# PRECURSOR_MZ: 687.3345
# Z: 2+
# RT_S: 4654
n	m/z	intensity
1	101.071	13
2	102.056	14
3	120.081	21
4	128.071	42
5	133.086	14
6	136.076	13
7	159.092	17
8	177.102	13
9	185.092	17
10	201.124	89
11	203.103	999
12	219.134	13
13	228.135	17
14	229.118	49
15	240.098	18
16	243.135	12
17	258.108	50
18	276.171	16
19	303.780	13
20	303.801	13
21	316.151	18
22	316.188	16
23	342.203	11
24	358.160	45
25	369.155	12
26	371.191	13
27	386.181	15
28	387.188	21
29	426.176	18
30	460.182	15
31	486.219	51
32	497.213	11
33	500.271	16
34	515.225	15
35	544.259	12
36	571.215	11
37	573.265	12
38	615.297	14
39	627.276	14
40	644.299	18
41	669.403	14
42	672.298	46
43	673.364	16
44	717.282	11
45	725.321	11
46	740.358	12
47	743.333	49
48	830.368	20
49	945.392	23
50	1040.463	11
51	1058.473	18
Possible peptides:
#1 DIEQWASDLLPS, probability 99%
Matched intensity: 83%; From protein: 40S ribosomal protein S15a-like (LOC116303416, A0A6P8IRB2); Neutral mass: 1372.654 Da; Cleavage: one end was not made by the enzyme; Order not shown by the fragments: D1-I2, P11-S12
Assignments:
y2	203.103
y3	316.188
b2	229.118
b3	358.160
b4	486.219
b5	672.298
b6	743.333
b7	830.368
b8	945.392
b9	1058.473
y2-H2O	185.092
b6-H2O	725.321
b9-H2O	1040.463
a2	201.124
a5	644.299
EQ-H2O internal	240.098
IE internal	243.135
EQ internal	258.108
SDL internal	316.151
DLL internal	342.203
IEQ internal	371.191
QWA internal	386.181
ASDL internal	387.188
WASD internal	460.182
EQWA internal	515.225
Q immonium	101.071
E immonium	102.056
W immonium	159.092

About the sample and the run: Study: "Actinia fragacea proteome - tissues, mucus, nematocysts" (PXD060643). Sample: Actinia fragacea. Peptides were generated by digestion with trypsin. Acquisition details: instrument Q Exactive HF, fragmentation HCD.